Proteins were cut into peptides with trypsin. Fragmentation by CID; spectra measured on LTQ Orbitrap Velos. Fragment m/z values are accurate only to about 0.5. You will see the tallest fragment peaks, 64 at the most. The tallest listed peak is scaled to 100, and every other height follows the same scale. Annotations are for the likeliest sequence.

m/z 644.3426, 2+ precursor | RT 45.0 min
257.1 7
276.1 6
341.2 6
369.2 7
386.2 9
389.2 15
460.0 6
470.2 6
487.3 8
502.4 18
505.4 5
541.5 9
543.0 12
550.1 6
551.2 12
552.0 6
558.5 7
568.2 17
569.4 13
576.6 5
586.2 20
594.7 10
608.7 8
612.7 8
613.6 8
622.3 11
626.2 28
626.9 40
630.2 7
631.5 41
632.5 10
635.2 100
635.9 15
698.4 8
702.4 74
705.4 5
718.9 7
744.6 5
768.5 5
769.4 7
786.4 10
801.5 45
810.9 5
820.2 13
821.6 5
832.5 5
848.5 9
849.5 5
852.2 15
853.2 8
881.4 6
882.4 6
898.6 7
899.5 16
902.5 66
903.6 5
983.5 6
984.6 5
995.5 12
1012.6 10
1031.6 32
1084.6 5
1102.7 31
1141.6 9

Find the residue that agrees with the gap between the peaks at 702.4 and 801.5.
Gap: 99.1 | Match: valine (V) | Residue mass: 99.1

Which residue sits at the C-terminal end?
That is lysine (K).

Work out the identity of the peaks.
[(276.1, "y2"), (389.2, "y3"), (502.4, "y4"), (631.5, "y5"), (702.4, "y6"), (801.5, "y7"), (902.5, "y8"), (1031.6, "y9"), (1102.7, "y10"), (552.0, "y10^2"), (257.1, "b3"), (386.2, "b4"), (487.3, "b5"), (586.2, "b6"), (786.4, "b8"), (899.5, "b9"), (1012.6, "b10"), (1141.6, "b11"), (1084.6, "y10-H2O"), (543.0, "y10-H2O^2"), (369.2, "b4-NH3"), (470.2, "b5-NH3"), (568.2, "b6-H2O"), (768.5, "b8-H2O"), (769.4, "b8-NH3"), (881.4, "b9-H2O"), (882.4, "b9-NH3"), (995.5, "b10-NH3"), (635.2, "parent-H2O^2"), (632.5, "y5 isotope"), (903.6, "y8 isotope")]

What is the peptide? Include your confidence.
* ANAETVAEIIEK (prob. 99%)

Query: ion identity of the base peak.
Identity of m/z 635.2: parent-H2O^2 - the whole peptide after loss of water.

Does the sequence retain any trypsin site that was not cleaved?
No missed sites.